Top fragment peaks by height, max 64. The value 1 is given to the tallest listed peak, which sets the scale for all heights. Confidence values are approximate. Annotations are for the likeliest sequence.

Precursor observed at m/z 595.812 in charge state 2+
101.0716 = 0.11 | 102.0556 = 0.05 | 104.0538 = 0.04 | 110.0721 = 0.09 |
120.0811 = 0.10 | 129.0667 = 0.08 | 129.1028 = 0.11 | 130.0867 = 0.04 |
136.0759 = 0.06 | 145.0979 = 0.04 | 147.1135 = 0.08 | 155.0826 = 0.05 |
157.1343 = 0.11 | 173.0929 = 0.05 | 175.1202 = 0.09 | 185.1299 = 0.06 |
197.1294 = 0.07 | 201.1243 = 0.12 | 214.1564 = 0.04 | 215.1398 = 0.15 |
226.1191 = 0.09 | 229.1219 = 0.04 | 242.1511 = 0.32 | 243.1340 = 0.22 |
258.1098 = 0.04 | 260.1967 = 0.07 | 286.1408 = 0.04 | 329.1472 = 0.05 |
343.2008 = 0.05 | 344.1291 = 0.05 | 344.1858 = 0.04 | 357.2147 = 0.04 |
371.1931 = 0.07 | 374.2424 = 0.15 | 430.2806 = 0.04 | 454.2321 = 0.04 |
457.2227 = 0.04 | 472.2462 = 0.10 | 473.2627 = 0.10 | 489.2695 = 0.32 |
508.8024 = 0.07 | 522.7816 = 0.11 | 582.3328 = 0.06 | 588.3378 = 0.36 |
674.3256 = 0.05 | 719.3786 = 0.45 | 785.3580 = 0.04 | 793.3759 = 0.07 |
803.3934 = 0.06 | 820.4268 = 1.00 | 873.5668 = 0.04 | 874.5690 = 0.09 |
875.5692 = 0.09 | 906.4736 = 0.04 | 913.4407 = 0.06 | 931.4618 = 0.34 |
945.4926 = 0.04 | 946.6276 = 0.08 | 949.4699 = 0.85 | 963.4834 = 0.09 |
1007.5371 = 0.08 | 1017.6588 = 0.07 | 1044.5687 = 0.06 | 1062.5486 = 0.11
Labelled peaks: 101.0716 = a_2, 102.0556 = immonium E, 104.0538 = immonium M, 129.0667 = b_2, 129.1028 = y_1-H2O, 130.0867 = y_1-NH3, 147.1135 = y_1, 157.1343 = int AI-CO, 185.1299 = int AI, 214.1564 = a_3, 215.1398 = int IE-CO, 242.1511 = b_3, 243.1340 = int IE, 260.1967 = y_2, 329.1472 = int VDN, 343.2008 = a_4, 344.1858 = int IET, 357.2147 = y_3-NH3, 371.1931 = b_4, 374.2424 = y_3, 454.2321 = b_5-H2O, 472.2462 = b_5, 489.2695 = y_4, 588.3378 = y_5, 719.3786 = y_6, 803.3934 = y_7-NH3, 820.4268 = y_7, 931.4618 = y_8-H2O, 949.4699 = y_8, 1062.5486 = y_9
Best match: GAIETMVDNLK - 0.99
PTMs: none
Intensity explained: 71%
Backbone bonds with an ion: 9 of 10
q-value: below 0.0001
Residues whose order the peaks leave open: G1-A2

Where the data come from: Organisms in this study: Nitratidesulfovibrio vulgaris str. Hildenborough and Methanococcus maripaludis S2. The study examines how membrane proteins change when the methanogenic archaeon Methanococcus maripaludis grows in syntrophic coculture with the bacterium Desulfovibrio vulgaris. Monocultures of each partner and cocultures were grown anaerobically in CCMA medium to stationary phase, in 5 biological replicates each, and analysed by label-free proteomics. Recorded for this sample: material: whole cells; medium: CCMA medium, anaerobic, 37 °C; time: stationary phase. The peptides result from digestion with trypsin. The mass spectrometer used was Orbitrap Exploris 480, with HCD as the fragmentation method.